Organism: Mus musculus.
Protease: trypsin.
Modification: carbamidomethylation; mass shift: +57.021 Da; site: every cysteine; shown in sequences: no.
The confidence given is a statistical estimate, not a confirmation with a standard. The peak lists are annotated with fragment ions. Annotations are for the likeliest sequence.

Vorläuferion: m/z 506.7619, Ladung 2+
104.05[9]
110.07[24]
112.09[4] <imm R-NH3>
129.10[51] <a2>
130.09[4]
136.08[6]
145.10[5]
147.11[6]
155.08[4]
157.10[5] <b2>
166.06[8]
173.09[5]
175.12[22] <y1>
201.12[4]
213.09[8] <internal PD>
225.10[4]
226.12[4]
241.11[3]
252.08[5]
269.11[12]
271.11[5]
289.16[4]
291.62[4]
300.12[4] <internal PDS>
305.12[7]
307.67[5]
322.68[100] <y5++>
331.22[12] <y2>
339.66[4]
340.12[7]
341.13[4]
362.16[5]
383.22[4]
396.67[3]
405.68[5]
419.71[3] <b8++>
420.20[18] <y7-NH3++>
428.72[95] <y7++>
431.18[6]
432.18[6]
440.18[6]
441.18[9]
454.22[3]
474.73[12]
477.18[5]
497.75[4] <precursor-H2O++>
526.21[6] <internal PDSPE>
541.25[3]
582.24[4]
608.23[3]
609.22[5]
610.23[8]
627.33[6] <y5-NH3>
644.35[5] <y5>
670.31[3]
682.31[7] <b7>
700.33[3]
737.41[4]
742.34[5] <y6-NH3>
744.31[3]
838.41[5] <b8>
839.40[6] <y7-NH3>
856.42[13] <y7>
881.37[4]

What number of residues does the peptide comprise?
A total of 9 residues.

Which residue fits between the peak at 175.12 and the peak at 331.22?
With a residue mass of 156.10, arginine (R) matches the gap of 156.10.

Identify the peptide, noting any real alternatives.
GVPDSPERR [good]

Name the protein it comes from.
Glutamate decarboxylase 1 (Gad1, P48318), residues 523 to 531.

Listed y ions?
y1, y2, y5 and y7.